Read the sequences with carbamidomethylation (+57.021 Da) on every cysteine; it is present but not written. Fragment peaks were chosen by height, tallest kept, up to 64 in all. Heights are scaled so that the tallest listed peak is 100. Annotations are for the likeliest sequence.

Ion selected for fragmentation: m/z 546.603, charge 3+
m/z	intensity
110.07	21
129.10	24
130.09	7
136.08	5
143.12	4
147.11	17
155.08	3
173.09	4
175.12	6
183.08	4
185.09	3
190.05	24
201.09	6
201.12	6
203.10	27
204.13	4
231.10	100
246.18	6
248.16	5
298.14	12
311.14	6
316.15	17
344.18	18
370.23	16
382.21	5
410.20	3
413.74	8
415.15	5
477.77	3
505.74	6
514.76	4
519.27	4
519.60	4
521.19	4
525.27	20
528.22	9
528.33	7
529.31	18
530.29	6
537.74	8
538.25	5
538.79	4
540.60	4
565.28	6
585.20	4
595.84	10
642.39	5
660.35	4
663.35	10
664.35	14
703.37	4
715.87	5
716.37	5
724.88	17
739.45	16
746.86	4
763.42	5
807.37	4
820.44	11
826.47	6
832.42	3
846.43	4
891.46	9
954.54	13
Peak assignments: 147.11 = y1 +K, 529.31 = y4 +RPE, 642.39 = y5 +L, 739.45 = y6 +P, 370.23 = y6(2+), 826.47 = y7 +S, 413.74 = y7(2+), 954.54 = y9 +GA, 477.77 = y9(2+), 595.84 = y11(2+) +HV, 660.35 = y12(2+) +E, 724.88 = y13(2+) +E, 190.05 = b1 +[Acetyl]-M[Oxidation], 585.20 = b4 +EEH, 129.10 = y1-H2O, 130.09 = y1-NH3, 715.87 = y13-H2O(2+), 716.37 = y13-NH3(2+), 525.27 = prec-CH4SO(3+), 540.60 = prec-H2O(3+), 110.07 = immonium H
Candidate: [Acetyl]-M[Oxidation]EEHVGASPLRPEK - 0.99
Modified residues: acetylation on the N-terminus and oxidation on M1
Calculated monoisotopic mass: 1636.7879 Da
Explained intensity: 39%
Bonds covered: 10 of 13
Order not fixed by the main ion series: G6-A7, R11-E13

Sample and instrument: The sample derives from Scophthalmus maximus. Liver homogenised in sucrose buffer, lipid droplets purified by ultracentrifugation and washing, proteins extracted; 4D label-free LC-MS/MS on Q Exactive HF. Recorded for this sample: material: liver lipid droplets; time: 48 hours post-injection; treatment: PBS injection (control). The proteins underwent trypsin digestion. Instrument used: Q Exactive HF. Fragmentation used: HCD.